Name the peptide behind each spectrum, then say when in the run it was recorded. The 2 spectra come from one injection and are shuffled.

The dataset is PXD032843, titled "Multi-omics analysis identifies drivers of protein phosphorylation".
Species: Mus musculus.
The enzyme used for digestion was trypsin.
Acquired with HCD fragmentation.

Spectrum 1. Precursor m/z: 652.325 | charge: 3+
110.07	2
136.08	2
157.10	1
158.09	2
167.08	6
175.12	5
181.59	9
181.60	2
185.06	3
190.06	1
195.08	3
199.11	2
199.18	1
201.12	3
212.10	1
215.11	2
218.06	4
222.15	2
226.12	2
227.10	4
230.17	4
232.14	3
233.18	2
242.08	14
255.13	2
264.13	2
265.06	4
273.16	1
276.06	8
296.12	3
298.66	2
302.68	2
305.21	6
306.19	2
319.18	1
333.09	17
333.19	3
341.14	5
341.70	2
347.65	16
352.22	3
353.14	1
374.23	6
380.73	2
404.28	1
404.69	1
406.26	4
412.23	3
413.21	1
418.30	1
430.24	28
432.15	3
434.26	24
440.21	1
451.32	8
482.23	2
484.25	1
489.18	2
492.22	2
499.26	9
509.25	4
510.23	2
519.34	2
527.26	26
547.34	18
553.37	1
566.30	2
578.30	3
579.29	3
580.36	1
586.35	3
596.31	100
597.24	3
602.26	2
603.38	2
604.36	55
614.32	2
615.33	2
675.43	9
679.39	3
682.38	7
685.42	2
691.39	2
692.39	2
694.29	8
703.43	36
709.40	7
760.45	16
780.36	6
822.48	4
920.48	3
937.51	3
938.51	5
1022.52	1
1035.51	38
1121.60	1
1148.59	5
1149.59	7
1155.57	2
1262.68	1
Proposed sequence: [+304.2071]-EIGVGC[+57.0215]DLLPS[+79.9663]PTGR (confident)
Labelled peaks: 596.31 [y6-H3PO4], 604.36 [b3], 1035.51 [b7], 703.43 [b4], 430.24 [y4], 434.26 [b1], 547.34 [b2], 333.09 [int GC[+57.0215]D], 760.45 [b5], 347.65 [y6++], 499.26 [y5-H3PO4], 675.43 [a4], 694.29 [y6], 276.06 [int C[+57.0215]D], 709.40 [y7-H3PO4], 1149.59 [b8 13C], 305.21 [tag ion], 175.12 [y1], 1148.59 [b8], 822.48 [y8-H3PO4], 218.06 [int GC[+57.0215]], 406.26 [a1], 265.06 [int PS[+79.9663]], 937.51 [y9-H3PO4], 232.14 [y2], 920.48 [b6], 586.35 [b3-H2O], 597.24 [y5], 412.23 [y4-H2O], 432.15 [int VGC[+57.0215]D], 333.19 [y3], 298.66 [y6-H3PO4++], 199.11 [int PT], 158.09 [y1-NH3], 215.11 [y2-NH3], 519.34 [a2], 685.42 [b4-H2O], 157.10 [int GV], 413.21 [y4-NH3], 190.06 [int GC[+57.0215]-CO]
Recorded at 88.9 min

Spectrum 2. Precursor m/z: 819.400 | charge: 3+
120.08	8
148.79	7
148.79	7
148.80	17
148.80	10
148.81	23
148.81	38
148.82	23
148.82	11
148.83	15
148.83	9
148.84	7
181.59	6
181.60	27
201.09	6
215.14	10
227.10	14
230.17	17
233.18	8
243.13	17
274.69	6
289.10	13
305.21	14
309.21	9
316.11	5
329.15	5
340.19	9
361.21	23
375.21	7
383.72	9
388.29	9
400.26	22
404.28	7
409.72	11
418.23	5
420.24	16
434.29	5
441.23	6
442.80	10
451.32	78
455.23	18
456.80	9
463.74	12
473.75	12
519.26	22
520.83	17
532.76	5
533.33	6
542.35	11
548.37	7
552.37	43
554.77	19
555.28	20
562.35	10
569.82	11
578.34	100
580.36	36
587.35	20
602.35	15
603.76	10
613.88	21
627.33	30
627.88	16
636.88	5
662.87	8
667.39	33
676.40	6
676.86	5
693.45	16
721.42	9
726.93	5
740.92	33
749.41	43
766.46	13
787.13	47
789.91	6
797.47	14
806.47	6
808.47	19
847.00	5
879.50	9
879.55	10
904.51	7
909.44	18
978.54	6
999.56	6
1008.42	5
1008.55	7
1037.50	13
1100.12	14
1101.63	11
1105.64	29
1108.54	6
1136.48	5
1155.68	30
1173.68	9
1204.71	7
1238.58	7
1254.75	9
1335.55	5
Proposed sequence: [+304.2071]-DLS[+79.9663]FC[+57.0215]QAELEADLEK[+304.2071] (confident)
Labelled peaks: 451.32 [y1], 749.41 [b4-H3PO4], 580.36 [y2], 808.47 [y4], 909.44 [b5-H3PO4], 693.45 [y3], 420.24 [b1], 602.35 [b3-H3PO4], 305.21 [tag ion], 1037.50 [b6-H3PO4], 562.35 [y2-H2O], 879.50 [y5], 120.08 [imm(F)], 1008.55 [y6], 533.33 [b2], 1108.54 [b7-H3PO4], 1335.55 [b8], 434.29 [y1-NH3], 316.11 [int EAD], 329.15 [int QAE]
Recorded at 102.8 min